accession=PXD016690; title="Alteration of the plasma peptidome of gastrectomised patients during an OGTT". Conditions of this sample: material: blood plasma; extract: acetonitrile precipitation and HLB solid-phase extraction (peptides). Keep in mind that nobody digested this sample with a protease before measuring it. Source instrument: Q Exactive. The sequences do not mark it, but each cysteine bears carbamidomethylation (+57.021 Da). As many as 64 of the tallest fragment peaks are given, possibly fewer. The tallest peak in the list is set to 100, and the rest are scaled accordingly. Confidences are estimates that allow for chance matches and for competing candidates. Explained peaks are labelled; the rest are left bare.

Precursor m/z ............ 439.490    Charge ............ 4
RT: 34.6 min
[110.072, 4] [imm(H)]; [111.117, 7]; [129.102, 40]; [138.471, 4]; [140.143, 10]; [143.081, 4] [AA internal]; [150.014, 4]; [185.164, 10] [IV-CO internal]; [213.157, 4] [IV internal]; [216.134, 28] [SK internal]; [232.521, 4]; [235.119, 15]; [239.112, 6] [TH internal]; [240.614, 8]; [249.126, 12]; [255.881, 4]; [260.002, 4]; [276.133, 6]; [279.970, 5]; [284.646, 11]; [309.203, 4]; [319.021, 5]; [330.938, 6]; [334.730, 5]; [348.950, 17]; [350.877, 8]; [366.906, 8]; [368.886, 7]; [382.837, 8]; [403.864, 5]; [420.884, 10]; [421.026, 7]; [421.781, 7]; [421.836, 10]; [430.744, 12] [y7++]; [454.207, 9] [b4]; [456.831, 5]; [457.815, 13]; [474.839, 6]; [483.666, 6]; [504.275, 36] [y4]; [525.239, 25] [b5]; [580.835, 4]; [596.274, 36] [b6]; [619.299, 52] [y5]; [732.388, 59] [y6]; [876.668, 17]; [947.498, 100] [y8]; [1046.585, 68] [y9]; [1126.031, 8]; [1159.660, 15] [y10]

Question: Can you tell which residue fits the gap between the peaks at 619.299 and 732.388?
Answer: Taking the difference yields 113.089, in agreement with leucine or isoleucine (L/I), residue mass 113.084.

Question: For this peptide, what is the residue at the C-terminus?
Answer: Residue: glutamate (E).

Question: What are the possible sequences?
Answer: STHQAAIVSKIDSRLE
Estimated probability: 0.99

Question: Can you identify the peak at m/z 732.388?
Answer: Ion y6 is the peak at m/z 732.388: the last 6 residues (IDSRLE), charge 1+.

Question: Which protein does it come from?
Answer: Caldesmon (CALD1, Q05682), residues 665 to 680.

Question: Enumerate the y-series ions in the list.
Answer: y4, y5, y6, y7, y8, y9 and y10.